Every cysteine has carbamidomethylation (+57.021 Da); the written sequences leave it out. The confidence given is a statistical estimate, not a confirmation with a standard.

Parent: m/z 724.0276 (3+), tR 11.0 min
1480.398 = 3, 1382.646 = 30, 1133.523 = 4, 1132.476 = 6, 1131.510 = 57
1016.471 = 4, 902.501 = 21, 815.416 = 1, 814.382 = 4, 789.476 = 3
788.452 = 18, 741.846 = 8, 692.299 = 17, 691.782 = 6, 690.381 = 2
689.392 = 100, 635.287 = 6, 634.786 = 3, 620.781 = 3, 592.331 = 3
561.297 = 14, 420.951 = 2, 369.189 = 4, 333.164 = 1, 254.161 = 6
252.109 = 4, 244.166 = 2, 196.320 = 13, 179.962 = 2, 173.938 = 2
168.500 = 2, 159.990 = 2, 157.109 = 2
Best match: RPDCTLATTDHNVPTTSRK
Chance of being right: 99%
Formula: C88H148N30O32S | Calculated mass: 2169.0597 Da | Precursor mass error: +0.6 ppm | Residues the ladder does not order: R1-P2, C4-A7, T15-K19
Marked peaks:
- 592.331: y5
- 689.392: y6
- 788.452: y7
- 902.501: y8
- 254.161: b2
- 369.189: b3
- 814.382: b7
- 1016.471: b9
- 1131.510: b10
- 634.786: b11++
- 252.109: internal-HN

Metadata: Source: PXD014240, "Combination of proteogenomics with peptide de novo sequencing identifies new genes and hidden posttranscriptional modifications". Species: Sordaria macrospora. Recorded for this sample: strain: R19027 (wild type); genotype: wild type; genome: PRJNA391581; material: mycelium; time: 7 days; medium: BMM liquid medium; method: trypsin digestion, pH 8. Digestion of the proteins employed trypsin.